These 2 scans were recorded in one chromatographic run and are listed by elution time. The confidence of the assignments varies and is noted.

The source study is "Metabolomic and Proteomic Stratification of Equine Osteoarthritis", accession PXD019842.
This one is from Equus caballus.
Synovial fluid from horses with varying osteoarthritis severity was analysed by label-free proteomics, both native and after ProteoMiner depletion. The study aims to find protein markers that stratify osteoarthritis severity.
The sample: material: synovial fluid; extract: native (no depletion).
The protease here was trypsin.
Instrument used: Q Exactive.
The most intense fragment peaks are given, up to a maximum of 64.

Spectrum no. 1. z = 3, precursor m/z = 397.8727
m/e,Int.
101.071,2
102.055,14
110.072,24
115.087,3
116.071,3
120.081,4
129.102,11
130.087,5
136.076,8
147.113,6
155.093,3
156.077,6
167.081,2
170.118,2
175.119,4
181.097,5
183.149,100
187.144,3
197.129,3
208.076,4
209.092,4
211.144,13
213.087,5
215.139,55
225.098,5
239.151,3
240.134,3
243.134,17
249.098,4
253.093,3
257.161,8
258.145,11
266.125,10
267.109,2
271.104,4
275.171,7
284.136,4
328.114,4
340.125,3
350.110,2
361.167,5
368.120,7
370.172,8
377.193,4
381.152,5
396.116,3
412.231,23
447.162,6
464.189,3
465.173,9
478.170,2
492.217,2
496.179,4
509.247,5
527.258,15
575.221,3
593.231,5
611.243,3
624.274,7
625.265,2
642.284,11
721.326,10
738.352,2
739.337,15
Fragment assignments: [(147.113, "y1 +K"), (275.171, "y2 +Q"), (412.231, "y3 +H"), (527.258, "y4 +N(deam)"), (642.284, "y5 +D"), (739.337, "y6 +P"), (370.172, "y6++"), (243.134, "b2 +IE"), (129.102, "y1-H2O"), (130.087, "y1-NH3"), (257.161, "y2-H2O"), (258.145, "y2-NH3"), (509.247, "y4-H2O"), (624.274, "y5-H2O"), (721.326, "y6-H2O"), (361.167, "y6-H2O++"), (215.139, "a2"), (183.149, "int PI-CO"), (211.144, "int PI"), (213.087, "int PD"), (225.098, "int N(deam)H-CO"), (253.093, "int N(deam)H"), (266.125, "int HQ"), (328.114, "int PDN(deam)"), (368.120, "int DN(deam)H"), (381.152, "int N(deam)HQ"), (465.173, "int PDN(deam)H"), (496.179, "int DN(deam)HQ"), (593.231, "int PDN(deam)HQ"), (101.071, "imm. Q"), (102.055, "imm. E"), (110.072, "imm. H")]
Plausible peptides:
1) IEPIPDN(deam)HQK (very strong)
Theoretical neutral mass: 1190.5932 Da
Share of listed intensity explained: 79%
From protein: Immunoglobulin gamma 1 heavy chain constant region (IGHC1, Q95M34)
Taxon: Equus caballus
Observed mass: 1190.596 Da

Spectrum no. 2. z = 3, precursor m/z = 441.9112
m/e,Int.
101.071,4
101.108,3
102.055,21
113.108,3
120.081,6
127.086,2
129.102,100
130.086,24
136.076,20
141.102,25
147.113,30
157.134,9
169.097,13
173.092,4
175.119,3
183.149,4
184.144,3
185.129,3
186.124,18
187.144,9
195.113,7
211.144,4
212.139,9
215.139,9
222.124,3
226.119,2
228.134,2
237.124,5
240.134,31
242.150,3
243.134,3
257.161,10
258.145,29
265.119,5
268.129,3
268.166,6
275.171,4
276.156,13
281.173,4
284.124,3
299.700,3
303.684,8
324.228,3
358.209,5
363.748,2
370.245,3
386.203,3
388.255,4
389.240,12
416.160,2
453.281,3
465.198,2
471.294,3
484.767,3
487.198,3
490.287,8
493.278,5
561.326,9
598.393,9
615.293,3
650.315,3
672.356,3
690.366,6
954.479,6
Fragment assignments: [(147.113, "y1 +K"), (276.156, "y2 +E"), (389.240, "y3 +L"), (490.287, "y4 +T"), (561.326, "y5 +A"), (690.366, "y6 +E"), (954.479, "y8 +TY"), (242.150, "b2 +(cam)-IA"), (370.245, "b3 +K"), (471.294, "b4 +T"), (129.102, "y1-H2O"), (130.086, "y1-NH3"), (258.145, "y2-H2O"), (672.356, "y6-H2O"), (453.281, "b4-H2O"), (465.198, "int TYEA"), (101.108, "imm. K"), (102.055, "imm. E"), (136.076, "imm. Y")]
Plausible peptides:
1) (cam)-IAKTYEATLEK (moderate)
2) IAK(cam)TYEATLEK (very weak)
The doubt is over which residue is modified.
Observed mass: 1322.712 Da